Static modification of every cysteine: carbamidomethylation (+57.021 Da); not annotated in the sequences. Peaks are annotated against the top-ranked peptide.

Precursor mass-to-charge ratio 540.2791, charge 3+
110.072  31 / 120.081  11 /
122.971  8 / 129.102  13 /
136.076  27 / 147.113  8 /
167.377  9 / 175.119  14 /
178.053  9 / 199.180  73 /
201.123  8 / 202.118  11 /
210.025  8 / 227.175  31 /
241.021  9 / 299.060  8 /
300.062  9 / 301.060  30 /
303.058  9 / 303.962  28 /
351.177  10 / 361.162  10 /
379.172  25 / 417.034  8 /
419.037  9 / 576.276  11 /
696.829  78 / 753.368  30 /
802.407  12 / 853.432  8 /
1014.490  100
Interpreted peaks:
y1 +R	175.119
y6	802.407
y8 +PD	1014.490
y9^2+ +H	576.276
y12^2+ +GPS	696.829
y13^2+ +L	753.368
b2 +IL	227.175
a2	199.180
GPSH internal	379.172
imm. H	110.072
imm. Y	136.076
ID: ILGPSHPDTSYYIR
Certainty: 0.90
PTMs: none | Formula: C74H111N19O22 | Theoretical neutral mass: 1617.8151 Da | Share of listed intensity explained: 66% | Bonds covered: 6 of 13 | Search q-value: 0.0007 | Precursor neutral mass: 1617.815 Da

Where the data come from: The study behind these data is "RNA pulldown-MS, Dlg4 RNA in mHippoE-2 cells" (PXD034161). Organism: Mus musculus. Conditions of this sample: strain: mHippoE-2; material: hippocampal cell line lysate; extract: RNA pulldown, streptavidin-agarose, biotin elution. Cleavage enzyme: trypsin. MS instrument: Q Exactive HF.